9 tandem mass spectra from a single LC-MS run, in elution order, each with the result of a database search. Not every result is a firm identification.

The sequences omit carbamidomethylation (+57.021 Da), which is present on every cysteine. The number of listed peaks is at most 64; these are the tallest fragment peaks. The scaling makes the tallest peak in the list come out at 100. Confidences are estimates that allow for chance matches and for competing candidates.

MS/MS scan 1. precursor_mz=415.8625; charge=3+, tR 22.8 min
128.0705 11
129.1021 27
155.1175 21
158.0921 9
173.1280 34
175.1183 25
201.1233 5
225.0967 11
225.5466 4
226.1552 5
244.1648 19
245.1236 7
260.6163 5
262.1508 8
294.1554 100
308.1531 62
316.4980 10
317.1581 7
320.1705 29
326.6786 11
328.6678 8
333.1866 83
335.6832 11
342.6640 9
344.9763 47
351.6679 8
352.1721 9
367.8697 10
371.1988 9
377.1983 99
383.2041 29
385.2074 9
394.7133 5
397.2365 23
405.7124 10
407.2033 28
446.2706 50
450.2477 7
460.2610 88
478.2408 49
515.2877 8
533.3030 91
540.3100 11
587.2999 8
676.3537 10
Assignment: SLHS(ph)AHSLASR
Match probability: 0.85
Other possibilities: S(ph)LHSAHSLASR, 0.10
Positional isomers that this scan does not fully resolve.
Chemical formula: C48H81N18O19P
Marked peaks for the first candidate: 158.0921: y1-NH3, 173.1280: a2, 175.1183: y1, 201.1233: b2, 225.0967: internal HS, 245.1236: y2-NH3, 262.1508: y2, 308.1531: b6-H3PO4^2+, 320.1705: b3-H2O, 326.6786: y6-H2O^2+, 333.1866: y3, 335.6832: y6^2+, 351.6679: b7-H3PO4^2+, 371.1988: y7^2+, 383.2041: prec-H3PO4^3+, 405.7124: y8-H3PO4^2+, 407.2033: b4-H3PO4, 446.2706: y4, 478.2408: b5-H3PO4, 515.2877: y5-H2O, 533.3030: y5

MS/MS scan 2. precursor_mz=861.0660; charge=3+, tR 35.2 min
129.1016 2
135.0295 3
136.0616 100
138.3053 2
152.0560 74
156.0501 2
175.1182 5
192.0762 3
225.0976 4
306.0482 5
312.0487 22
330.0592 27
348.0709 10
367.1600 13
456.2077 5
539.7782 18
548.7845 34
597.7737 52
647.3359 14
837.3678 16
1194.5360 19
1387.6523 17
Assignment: HSPTSEPTPPGDALPPVSS(ph)PHTHR
Match probability: 0.50
Other possibilities: HSPTSEPTPPGDALPPVS(ph)SPHTHR, 0.10
Positional isomers that this scan does not fully resolve.
Marked peaks for the first candidate: 175.1182: y1, 225.0976: b2, 367.1600: internal PPGD, 548.7845: y10-H3PO4^2+, 597.7737: y10^2+, 647.3359: y5, 837.3678: b8, 1194.5360: y10, 1387.6523: b14

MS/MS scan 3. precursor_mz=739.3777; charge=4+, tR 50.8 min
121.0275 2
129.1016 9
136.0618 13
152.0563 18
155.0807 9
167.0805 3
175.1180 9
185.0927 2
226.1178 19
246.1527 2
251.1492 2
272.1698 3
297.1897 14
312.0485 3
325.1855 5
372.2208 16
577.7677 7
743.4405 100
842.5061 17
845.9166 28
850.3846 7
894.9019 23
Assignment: HLHSGQEAAS(ph)PGPAPSLAPGAVVPTSVIAR
Match probability: 0.45
Other possibilities: HLHS(ph)GQEAASPGPAPSLAPGAVVPTSVIAR, 0.10
Positional isomers that this scan does not fully resolve.
Marked peaks for the first candidate: 155.0807: internal PG, 167.0805: internal PS-H2O, 175.1180: y1, 185.0927: internal PS, 226.1178: internal GPA, 246.1527: y2, 251.1492: b2, 325.1855: internal PGAV, 372.2208: y7^2+, 577.7677: b12-H3PO4^2+, 743.4405: y7, 842.5061: y8, 845.9166: b18-H3PO4^2+, 850.3846: b17-H2O^2+, 894.9019: b18^2+

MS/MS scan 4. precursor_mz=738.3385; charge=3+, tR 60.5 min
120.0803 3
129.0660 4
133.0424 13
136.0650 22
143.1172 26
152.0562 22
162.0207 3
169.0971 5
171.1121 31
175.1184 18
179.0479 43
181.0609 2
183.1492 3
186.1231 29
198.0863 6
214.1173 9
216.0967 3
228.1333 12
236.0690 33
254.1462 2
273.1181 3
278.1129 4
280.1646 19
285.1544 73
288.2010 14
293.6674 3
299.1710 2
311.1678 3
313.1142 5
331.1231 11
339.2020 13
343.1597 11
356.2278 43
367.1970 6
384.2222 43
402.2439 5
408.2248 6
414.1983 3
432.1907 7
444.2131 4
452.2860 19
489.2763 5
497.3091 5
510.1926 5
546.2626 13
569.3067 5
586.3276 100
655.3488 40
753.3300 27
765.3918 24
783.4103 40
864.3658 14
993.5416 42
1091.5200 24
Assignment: GLNVIGASDQS(ph)PLQS(ph)PSNLR
Match probability: 0.60
Other possibilities: GLNVIGAS(ph)DQSPLQS(ph)PSNLR, 0.35
Positional isomers that this scan does not fully resolve.
Marked peaks for the first candidate: 129.0660: internal GA, 143.1172: a2, 171.1121: b2, 175.1184: y1, 186.1231: internal NV-CO, 198.0863: internal GAS-H2O, 214.1173: internal NV, 216.0967: internal GAS, 228.1333: internal LN, 285.1544: b3, 288.2010: y2, 293.6674: y5^2+, 313.1142: internal SDQ-H2O, 331.1231: internal SDQ, 339.2020: internal PLQ, 356.2278: a4, 367.1970: b4-NH3, 384.2222: b4, 402.2439: y3, 432.1907: y7-H2O^2+, 489.2763: y4, 497.3091: b5, 546.2626: y9^2+, 569.3067: y5-NH3, 586.3276: y5, 655.3488: y6-H3PO4, 753.3300: y6, 783.4103: y7-H3PO4, 993.5416: y9-H3PO4, 1091.5200: y9

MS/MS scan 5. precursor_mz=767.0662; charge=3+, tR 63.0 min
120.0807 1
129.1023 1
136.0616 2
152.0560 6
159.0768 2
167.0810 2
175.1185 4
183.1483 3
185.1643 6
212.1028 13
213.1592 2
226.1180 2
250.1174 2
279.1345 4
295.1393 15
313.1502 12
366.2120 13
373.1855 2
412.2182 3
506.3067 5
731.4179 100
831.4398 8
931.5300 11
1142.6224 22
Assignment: LVGTPNPST(ph)PLPNTVPQFIAR
Match probability: 0.40
Other possibilities: LVGT(ph)PNPSTPLPNTVPQFIAR, 0.30; LVGTPNPS(ph)TPLPNTVPQFIAR, 0.15
Positional isomers that this scan does not fully resolve.
Marked peaks for the first candidate: 120.0807: imm(F), 159.0768: internal GT, 175.1185: y1, 185.1643: a2, 212.1028: internal PN, 213.1592: b2, 226.1180: internal PQ, 295.1393: internal TPN-H2O, 313.1502: internal TPN, 366.2120: y6^2+, 373.1855: internal PQF, 412.2182: internal PNTV, 506.3067: y4, 731.4179: y6, 931.5300: y8, 1142.6224: y10

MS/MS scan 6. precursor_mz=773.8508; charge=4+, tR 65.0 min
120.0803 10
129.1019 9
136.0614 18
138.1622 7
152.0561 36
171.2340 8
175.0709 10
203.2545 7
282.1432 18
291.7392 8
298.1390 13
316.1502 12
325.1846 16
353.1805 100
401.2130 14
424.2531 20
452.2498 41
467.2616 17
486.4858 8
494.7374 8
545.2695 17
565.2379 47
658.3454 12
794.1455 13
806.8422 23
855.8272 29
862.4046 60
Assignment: DSLLDGHFVLATLSDTDSHS(ph)QDLGSPER
Match probability: 0.25
Other possibilities: DSLLDGHFVLATLSDTDS(ph)HSQDLGSPER, 0.15; DSLLDGHFVLATLS(ph)DTDSHSQDLGSPER, 0.10; DSLLDGHFVLATLSDT(ph)DSHSQDLGSPER, 0.05
Positional isomers that this scan does not fully resolve.
Marked peaks for the first candidate: 120.0803: imm(F), 175.0709: a2, 298.1390: b3-H2O, 316.1502: b3, 401.2130: y3, 545.2695: y5, 658.3454: y6, 806.8422: y15-H3PO4^2+, 855.8272: y15^2+

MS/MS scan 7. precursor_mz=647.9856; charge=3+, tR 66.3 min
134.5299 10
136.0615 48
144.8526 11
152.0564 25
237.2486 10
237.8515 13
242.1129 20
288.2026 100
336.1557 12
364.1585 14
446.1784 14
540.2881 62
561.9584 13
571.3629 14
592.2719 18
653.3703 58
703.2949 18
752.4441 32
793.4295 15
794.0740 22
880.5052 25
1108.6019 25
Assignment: (ac)-AQSS(ph)PQLDIQVLHDLR
Match probability: 0.75
Other possibilities: (ac)-AQS(ph)SPQLDIQVLHDLR, 0.15
Positional isomers that this scan does not fully resolve.
Marked peaks for the first candidate: 242.1129: b2, 288.2026: y2, 540.2881: y4, 653.3703: y5, 752.4441: y6, 880.5052: y7, 1108.6019: y9

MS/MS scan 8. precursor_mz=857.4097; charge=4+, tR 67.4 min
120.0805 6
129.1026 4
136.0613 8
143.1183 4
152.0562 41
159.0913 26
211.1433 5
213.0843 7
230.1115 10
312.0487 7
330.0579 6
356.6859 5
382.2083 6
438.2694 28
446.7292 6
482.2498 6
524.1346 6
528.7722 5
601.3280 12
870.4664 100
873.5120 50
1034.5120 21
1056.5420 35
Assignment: HNTPSLLEAALTQEAST(ph)PDSQVWPTAPDITR
Match probability: 0.25
Other possibilities: HNTPSLLEAALTQEAS(ph)TPDSQVWPTAPDITR, 0.15; HNTPSLLEAALTQEASTPDS(ph)QVWPTAPDITR, 0.10; HNTPSLLEAALT(ph)QEASTPDSQVWPTAPDITR, 0.05
Positional isomers that this scan does not fully resolve.
Marked peaks for the first candidate: 159.0913: imm(W), 213.0843: internal PD, 230.1115: internal TQ, 382.2083: b7^2+, 446.7292: b8^2+, 482.2498: b9^2+, 528.7722: y9^2+, 601.3280: y5, 870.4664: y8, 1034.5120: b10, 1056.5420: y9

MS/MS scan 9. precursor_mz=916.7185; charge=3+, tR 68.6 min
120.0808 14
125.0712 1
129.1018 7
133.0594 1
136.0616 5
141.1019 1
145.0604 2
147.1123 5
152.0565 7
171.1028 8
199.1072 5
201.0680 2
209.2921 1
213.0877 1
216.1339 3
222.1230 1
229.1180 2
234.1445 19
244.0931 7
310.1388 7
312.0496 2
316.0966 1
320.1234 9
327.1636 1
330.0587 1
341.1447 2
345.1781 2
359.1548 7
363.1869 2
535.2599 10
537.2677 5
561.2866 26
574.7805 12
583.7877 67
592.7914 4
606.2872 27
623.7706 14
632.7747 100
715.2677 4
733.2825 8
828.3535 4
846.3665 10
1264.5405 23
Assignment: SGVDQMDLFGDMSTPPDLNS(ph)PTESK
Match probability: 0.90
Chemical formula: C111H175N28O47PS2
Marked peaks: 120.0808: imm(F), 129.1018: y1-H2O, 145.0604: b2, 147.1123: y1, 199.1072: internal TP, 213.0877: internal PD, 216.1339: a3, 229.1180: internal DL, 234.1445: y2, 244.0931: internal DQ, 310.1388: internal PPD, 320.1234: internal FGD, 341.1447: b4-H2O, 345.1781: y3-H2O, 359.1548: b4, 363.1869: y3, 535.2599: y10-H3PO4^2+, 537.2677: internal PPDLN, 561.2866: y5, 583.7877: y11-H3PO4^2+, 623.7706: y11-H2O^2+, 632.7747: y11^2+, 715.2677: b7-H2O, 733.2825: b7, 828.3535: b8-H2O, 846.3665: b8, 1264.5405: y11

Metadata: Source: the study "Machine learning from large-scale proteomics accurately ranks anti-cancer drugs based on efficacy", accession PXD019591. The sample derives from Homo sapiens. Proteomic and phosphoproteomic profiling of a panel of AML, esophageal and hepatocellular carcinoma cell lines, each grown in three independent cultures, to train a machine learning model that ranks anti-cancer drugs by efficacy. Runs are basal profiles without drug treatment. Conditions of this sample: material: cancer cell line. The peptides come from proteins digested with trypsin. Recorded on Q Exactive Plus.